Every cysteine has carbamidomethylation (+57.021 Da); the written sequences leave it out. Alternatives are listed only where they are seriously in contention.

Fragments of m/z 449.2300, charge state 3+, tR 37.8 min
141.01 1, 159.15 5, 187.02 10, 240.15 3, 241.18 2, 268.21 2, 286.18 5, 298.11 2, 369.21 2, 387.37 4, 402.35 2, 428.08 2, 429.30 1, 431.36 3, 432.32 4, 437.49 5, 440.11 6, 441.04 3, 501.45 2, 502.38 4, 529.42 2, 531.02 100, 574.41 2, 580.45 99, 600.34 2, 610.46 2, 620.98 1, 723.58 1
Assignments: 531.02 (y11++), 580.45 (y12++), 187.02 (b2), 440.11 (b5-H2O), 159.15 (a2), 502.38 (y10++), 387.37 (y12+++), 268.21 (b3-H2O), 529.42 (b6)
Peptide: DAVGDAAASGDLRK (90%)
Modifications: none
Matched intensity: 83%
Taxon: Rhizobium leguminosarum
Precursor neutral mass: 1344.668 Da

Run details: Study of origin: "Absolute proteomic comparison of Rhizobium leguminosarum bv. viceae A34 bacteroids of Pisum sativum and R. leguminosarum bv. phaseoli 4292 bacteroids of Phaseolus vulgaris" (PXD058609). Bacteroids purified from nodules, proteins acetone-precipitated, reduced, alkylated, digested with trypsin/Lys-C, spiked with Hi3 Phos B standard; nanoACQUITY UPLC 100 min gradient, LTQ-Orbitrap. The sample: material: root nodule bacteroids. Enzyme: trypsin. Precursors were fragmented using CID; instrument: LTQ Orbitrap. The fragment scans are low resolution (about ±0.5 m/z).